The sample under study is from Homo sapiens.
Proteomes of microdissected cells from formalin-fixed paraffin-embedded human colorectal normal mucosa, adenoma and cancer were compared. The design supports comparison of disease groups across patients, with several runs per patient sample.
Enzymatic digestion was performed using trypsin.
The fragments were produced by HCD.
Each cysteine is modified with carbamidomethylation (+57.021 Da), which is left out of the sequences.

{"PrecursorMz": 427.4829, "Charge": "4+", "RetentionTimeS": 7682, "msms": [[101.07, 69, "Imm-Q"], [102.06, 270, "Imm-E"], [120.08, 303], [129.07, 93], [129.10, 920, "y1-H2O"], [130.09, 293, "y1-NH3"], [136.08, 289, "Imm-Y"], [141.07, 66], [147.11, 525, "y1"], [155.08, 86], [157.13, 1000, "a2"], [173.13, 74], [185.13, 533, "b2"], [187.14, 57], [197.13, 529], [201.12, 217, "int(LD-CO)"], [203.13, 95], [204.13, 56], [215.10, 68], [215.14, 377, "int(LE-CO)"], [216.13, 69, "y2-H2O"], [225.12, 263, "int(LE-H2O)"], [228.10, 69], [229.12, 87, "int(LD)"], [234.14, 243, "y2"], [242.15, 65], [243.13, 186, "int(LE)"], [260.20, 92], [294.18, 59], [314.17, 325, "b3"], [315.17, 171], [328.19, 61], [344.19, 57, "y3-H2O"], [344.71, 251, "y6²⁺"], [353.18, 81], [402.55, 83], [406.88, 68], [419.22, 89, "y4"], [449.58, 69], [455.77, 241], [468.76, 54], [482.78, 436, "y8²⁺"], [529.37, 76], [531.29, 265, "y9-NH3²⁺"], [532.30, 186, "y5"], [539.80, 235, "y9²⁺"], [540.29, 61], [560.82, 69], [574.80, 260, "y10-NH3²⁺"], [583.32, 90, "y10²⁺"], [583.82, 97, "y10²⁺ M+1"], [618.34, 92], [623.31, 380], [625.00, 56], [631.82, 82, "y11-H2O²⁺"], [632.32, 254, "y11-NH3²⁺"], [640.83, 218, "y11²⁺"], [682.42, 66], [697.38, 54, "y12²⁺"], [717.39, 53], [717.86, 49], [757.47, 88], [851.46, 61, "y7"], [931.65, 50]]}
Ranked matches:
#1 ALELDSNLYRIGQSK [high, 99%]
PTMs: none
Share of listed intensity explained: 70%